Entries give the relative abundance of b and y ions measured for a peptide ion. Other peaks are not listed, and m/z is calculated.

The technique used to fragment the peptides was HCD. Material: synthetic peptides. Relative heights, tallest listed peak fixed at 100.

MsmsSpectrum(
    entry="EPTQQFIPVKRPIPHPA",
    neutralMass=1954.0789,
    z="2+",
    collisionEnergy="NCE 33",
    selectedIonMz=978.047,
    mz=[187.108, 421.219, 584.267, 731.336, 787.457, 844.420, 884.996, 913.525, 915.552, 1111.673, 1224.758, 1371.826, 1499.885, 1534.874],
    I=[16.0, 8.0, 4.0, 5.0, 4.0, 5.0, 5.0, 8.0, 6.0, 100.0, 18.0, 18.0, 6.0, 5.0],
    annotation=["y2", "y4", "b5", "b6", "y7", "b7", "b15^2", "y16^2", "y8", "y10", "y11", "y12", "y13", "b13"]
)

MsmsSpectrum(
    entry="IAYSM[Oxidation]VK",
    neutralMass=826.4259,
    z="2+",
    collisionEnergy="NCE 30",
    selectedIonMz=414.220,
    mz=[147.113, 185.128, 246.181, 393.217, 480.249, 643.312, 714.349],
    I=[15.0, 47.0, 9.0, 11.0, 33.0, 100.0, 95.0],
    annotation=["y1", "b2", "y2", "y3", "y4", "y5", "y6"]
)

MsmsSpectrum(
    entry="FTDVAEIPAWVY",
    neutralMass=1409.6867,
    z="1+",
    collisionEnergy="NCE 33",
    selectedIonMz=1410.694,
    mz=[249.123, 281.150, 364.150, 463.219, 467.229, 534.256, 635.319, 663.298, 748.403, 776.383],
    I=[9.0, 7.0, 44.0, 22.0, 16.0, 27.0, 100.0, 72.0, 21.0, 25.0],
    annotation=["b2", "y2", "b3", "b4", "y3", "b5", "y5", "b6", "y6", "b7"]
)

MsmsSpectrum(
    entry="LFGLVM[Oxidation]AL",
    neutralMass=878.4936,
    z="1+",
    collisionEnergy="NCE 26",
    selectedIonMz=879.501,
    mz=[261.160, 318.181, 350.174, 431.265, 449.243, 530.334, 562.327, 619.348, 677.369, 748.406, 766.417],
    I=[6.0, 36.0, 100.0, 52.0, 58.0, 53.0, 6.0, 26.0, 55.0, 79.0, 15.0],
    annotation=["b2", "b3", "y3", "b4", "y4", "b5", "y5", "y6", "b6", "b7", "y7"]
)

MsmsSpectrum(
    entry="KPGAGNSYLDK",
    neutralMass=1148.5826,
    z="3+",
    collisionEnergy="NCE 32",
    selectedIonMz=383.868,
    mz=[147.113, 188.116, 226.155, 262.140, 263.143, 269.647, 283.176, 306.659, 354.214, 375.224, 411.235, 502.246, 525.278, 538.287, 612.310, 625.319, 739.362],
    I=[58.0, 3.0, 11.0, 100.0, 14.0, 3.0, 7.0, 1.0, 14.0, 100.0, 27.0, 2.0, 26.0, 23.0, 20.0, 10.0, 1.0],
    annotation=["y1", "y3^2", "b2", "y2", "b6^2", "y4^2", "b3", "b7^2", "b4", "y3", "b5", "b10^2", "b6", "y4", "b7", "y5", "y6"]
)

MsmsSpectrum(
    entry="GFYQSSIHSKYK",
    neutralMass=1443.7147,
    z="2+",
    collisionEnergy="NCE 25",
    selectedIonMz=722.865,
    mz=[147.113, 205.097, 310.176, 368.160, 438.271, 475.259, 496.219, 525.303, 539.288, 568.280, 583.251, 620.820, 649.812, 662.362, 670.283, 694.354, 775.446, 783.367, 862.478, 920.426, 949.510, 1007.458, 1077.569, 1135.553, 1240.632, 1298.616],
    I=[14.0, 15.0, 31.0, 21.0, 9.0, 1.0, 7.0, 34.0, 22.0, 4.0, 6.0, 100.0, 24.0, 34.0, 2.0, 11.0, 14.0, 3.0, 27.0, 22.0, 70.0, 9.0, 32.0, 25.0, 16.0, 13.0],
    annotation=["y1", "b2", "y2", "b3", "y3", "y8^2", "b4", "y4", "y9^2", "b10^2", "b5", "y10^2", "b11^2", "y5", "b6", "y11^2", "y6", "b7", "y7", "b8", "y8", "b9", "y9", "b10", "y10", "b11"]
)

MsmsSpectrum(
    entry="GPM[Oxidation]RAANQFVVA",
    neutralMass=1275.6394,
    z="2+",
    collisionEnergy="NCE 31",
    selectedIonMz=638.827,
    mz=[189.123, 288.192, 302.117, 357.671, 421.701, 435.260, 458.218, 495.235, 529.255, 544.769, 594.303, 600.292, 714.335, 842.394, 989.462, 1088.531],
    I=[44.0, 4.0, 2.0, 4.0, 66.0, 2.0, 9.0, 100.0, 6.0, 48.0, 4.0, 14.0, 11.0, 37.0, 37.0, 42.0],
    annotation=["y2", "y3", "b3", "b7^2", "b8^2", "y4", "b4", "b9^2", "b5", "b10^2", "b11^2", "b6", "b7", "b8", "b9", "b10"]
)

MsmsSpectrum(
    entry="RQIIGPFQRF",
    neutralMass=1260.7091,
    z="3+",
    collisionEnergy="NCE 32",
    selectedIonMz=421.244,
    mz=[166.086, 256.171, 285.167, 322.187, 347.687, 376.198, 398.251, 450.246, 511.335, 568.357, 597.314, 694.367, 751.389, 864.473],
    I=[8.0, 2.0, 44.0, 6.0, 23.0, 3.0, 100.0, 37.0, 16.0, 58.0, 71.0, 33.0, 75.0, 3.0],
    annotation=["y1", "b4^2", "b2", "y2", "y5^2", "y6^2", "b3", "y3", "b4", "b5", "y4", "y5", "y6", "y7"]
)

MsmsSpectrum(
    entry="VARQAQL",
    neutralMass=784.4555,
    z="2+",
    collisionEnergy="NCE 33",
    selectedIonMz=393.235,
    mz=[132.102, 171.113, 228.140, 260.160, 263.658, 327.214, 327.688, 455.272, 526.310, 615.357, 654.368, 686.394],
    I=[53.0, 16.0, 12.0, 3.0, 12.0, 33.0, 3.0, 45.0, 100.0, 26.0, 80.0, 45.0],
    annotation=["y1", "b2", "b4^2", "y2", "b5^2", "b3", "b6^2", "b4", "b5", "y5", "b6", "y6"]
)

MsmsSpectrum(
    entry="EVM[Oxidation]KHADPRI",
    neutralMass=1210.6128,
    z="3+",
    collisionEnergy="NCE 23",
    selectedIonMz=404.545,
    mz=[229.118, 321.157, 354.693, 385.256, 414.189, 418.741, 492.258, 500.283, 540.766, 541.792, 571.320, 708.379],
    I=[2.0, 1.0, 4.0, 100.0, 19.0, 4.0, 12.0, 3.0, 3.0, 3.0, 6.0, 1.0],
    annotation=["b2", "b5^2", "y6^2", "y3", "b7^2", "y7^2", "y8^2", "y4", "b9^2", "y9^2", "y5", "y6"]
)

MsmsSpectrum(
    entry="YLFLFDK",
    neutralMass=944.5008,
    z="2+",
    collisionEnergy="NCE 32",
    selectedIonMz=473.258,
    mz=[147.113, 262.140, 277.155, 409.208, 424.223, 522.292, 669.361, 782.445],
    I=[13.0, 29.0, 26.0, 49.0, 2.0, 21.0, 100.0, 24.0],
    annotation=["y1", "y2", "b2", "y3", "b3", "y4", "y5", "y6"]
)

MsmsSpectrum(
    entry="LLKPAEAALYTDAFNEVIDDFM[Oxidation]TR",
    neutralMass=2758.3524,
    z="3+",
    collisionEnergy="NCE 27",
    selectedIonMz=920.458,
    mz=[175.119, 227.175, 276.167, 355.270, 397.742, 423.202, 454.284, 457.208, 506.742, 523.360, 535.816, 570.270, 571.263, 586.340, 628.285, 643.853, 652.403, 679.372, 685.297, 701.819, 723.440, 737.338, 752.906, 794.477, 800.324, 809.927, 874.449, 907.561, 913.408, 923.983, 1012.477, 1070.625, 1141.519, 1171.672, 1203.052, 1255.562, 1286.699, 1357.736, 1402.631, 1473.668, 1504.805, 1588.695, 1618.848, 1689.742],
    I=[4.0, 4.0, 6.0, 5.0, 3.0, 9.0, 3.0, 2.0, 2.0, 2.0, 2.0, 14.0, 5.0, 2.0, 1.0, 11.0, 4.0, 6.0, 22.0, 2.0, 5.0, 4.0, 2.0, 14.0, 72.0, 5.0, 24.0, 21.0, 100.0, 5.0, 42.0, 9.0, 16.0, 3.0, 1.0, 21.0, 4.0, 9.0, 8.0, 2.0, 5.0, 2.0, 1.0, 2.0],
    annotation=["y1", "b2", "y2", "b3", "b8^2", "y3", "b9^2", "y7^2", "y8^2", "b5", "b10^2", "y4", "y9^2", "b11^2", "y10^2", "b12^2", "b6", "b13^2", "y5", "y11^2", "b7", "y12^2", "b14^2", "b8", "y6", "b15^2", "b16^2", "b9", "y7", "b17^2", "y8", "b10", "y9", "b11", "y21^2", "y10", "b12", "b13", "y11", "y12", "b14", "y13", "b15", "y14"]
)

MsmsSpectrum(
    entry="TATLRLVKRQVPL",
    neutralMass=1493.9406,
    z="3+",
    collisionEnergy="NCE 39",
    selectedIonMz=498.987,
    mz=[132.102, 173.092, 229.155, 272.166, 274.140, 328.223, 520.340, 543.325, 554.869, 584.370, 611.411, 612.383, 633.904, 656.409, 661.935, 697.454, 740.478, 755.477, 839.546, 883.572, 952.630],
    I=[1.0, 28.0, 93.0, 1.0, 2.0, 1.0, 28.0, 4.0, 6.0, 30.0, 33.0, 8.0, 11.0, 3.0, 100.0, 67.0, 8.0, 2.0, 6.0, 2.0, 6.0],
    annotation=["y1", "b2", "y2", "b5^2", "b3", "y3", "b9^2", "b5", "y9^2", "b10^2", "y10^2", "y5", "b11^2", "b6", "y11^2", "y12^2", "y6", "b7", "y7", "b8", "y8"]
)

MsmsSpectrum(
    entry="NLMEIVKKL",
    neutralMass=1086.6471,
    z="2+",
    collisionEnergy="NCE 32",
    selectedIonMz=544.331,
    mz=[132.102, 228.134, 260.197, 359.175, 388.292, 430.767, 487.360, 600.444, 729.487, 860.527],
    I=[42.0, 50.0, 25.0, 22.0, 29.0, 14.0, 16.0, 20.0, 49.0, 100.0],
    annotation=["y1", "b2", "y2", "b3", "y3", "y7^2", "y4", "y5", "y6", "y7"]
)